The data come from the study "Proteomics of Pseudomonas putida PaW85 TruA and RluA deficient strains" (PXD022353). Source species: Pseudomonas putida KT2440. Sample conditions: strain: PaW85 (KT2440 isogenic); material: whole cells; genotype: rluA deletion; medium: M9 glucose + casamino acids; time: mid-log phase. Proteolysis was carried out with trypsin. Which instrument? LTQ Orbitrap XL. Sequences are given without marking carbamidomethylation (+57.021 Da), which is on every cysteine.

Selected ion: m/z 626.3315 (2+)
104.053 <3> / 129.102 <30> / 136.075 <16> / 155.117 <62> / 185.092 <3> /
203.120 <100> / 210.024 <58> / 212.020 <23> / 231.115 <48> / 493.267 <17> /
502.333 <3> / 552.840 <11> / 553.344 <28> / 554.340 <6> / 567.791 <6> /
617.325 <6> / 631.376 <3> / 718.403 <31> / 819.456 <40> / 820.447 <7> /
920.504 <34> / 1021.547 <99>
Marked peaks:
- 502.333: y4
- 631.376: y5 +E
- 718.403: y6 +S
- 819.456: y7 +T
- 920.504: y8 +T
- 1021.547: y9 +T
- 231.115: b2 +VM
- 567.791: y10-H2O²⁺
- 203.120: a2
- 617.325: precursor-H2O²⁺
- 104.053: Imm-M
Proposed sequence: VMTTTSELITR
Est. probability: 99%
Modifications: none; Calculated mass: 1250.6540 Da; Intensity explained: 59%; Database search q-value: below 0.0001; Protein match: Outer membrane protein assembly factor BamA (bamA, Q88HI4); Organism: Pseudomonas putida